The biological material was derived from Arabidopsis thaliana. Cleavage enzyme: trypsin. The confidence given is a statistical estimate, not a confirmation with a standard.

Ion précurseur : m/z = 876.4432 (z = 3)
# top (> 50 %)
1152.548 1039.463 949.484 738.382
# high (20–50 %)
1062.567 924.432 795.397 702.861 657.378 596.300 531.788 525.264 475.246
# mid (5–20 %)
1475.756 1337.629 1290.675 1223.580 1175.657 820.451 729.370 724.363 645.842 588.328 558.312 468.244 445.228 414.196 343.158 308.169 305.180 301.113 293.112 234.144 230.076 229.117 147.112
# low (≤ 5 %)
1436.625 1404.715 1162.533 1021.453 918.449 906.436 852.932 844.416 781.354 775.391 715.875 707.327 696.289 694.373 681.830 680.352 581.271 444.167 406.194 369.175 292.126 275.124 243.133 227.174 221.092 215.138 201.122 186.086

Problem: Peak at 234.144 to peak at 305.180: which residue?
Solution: Peak-to-peak difference 71.036; matches alanine (A), residue mass 71.037.

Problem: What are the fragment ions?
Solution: y1 +K 147.112 | y2 +S 234.144 | y3 +A 305.180 | y4 +Y 468.244 | y5 +G 525.264 | y6 +A 596.300 | y7 +Q 724.363 | y8 +A 795.397 | y9 +E 924.432 | y10 +D 1039.463 | y11 +I 1152.548 | y12 +A 1223.580 | y13 +N 1337.629 | b3 +GLH 308.169 | b4 +H 445.228 | b5 +L 558.312 | b6 +V 657.378 | b8 +YE 949.484 | b8(2+) 475.246 | b9 +I 1062.567 | b9(2+) 531.788 | b10 +L 1175.657 | b10(2+) 588.328 | b11 +D 1290.675 | b11(2+) 645.842 | b12 +N 1404.715 | b12(2+) 702.861 | b13 +A 1475.756 | b13(2+) 738.382 | y7-17 707.327 | y10-18 1021.453 | b13-18(2+) 729.370 | int. NA 186.086 | int. LD-28 201.122 | int. EI-28 215.138 | int. GY 221.092 | int. IL 227.174 | int. LD 229.117 | int. DN 230.076 | int. EI 243.133 | int. HH 275.124 | int. AGY 292.126 | int. YE 293.112 | int. DNA 301.113 | int. LDN 343.158 | int. YEI 406.194 | int. LDNA 414.196 | int. DEAQ 444.167

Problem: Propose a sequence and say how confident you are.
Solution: GLHHLVYEILDNAIDEAQAGYASK - 99%

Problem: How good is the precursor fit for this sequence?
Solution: The calculated value is m/z 876.4415, and the resulting error is +1.9 ppm.

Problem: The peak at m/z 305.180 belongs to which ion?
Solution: The signal at m/z 305.180 is annotated y3: the last 3 residues (ASK), charge 1+.

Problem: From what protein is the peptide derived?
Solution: DNA gyrase subunit B, mitochondrial (GYRBM, Q94BZ7), residues 120 to 143; the same sequence is also encoded elsewhere (other genes: 4).

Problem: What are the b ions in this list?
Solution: b3, b4, b5, b6, b8, b9, b10, b11, b12 and b13.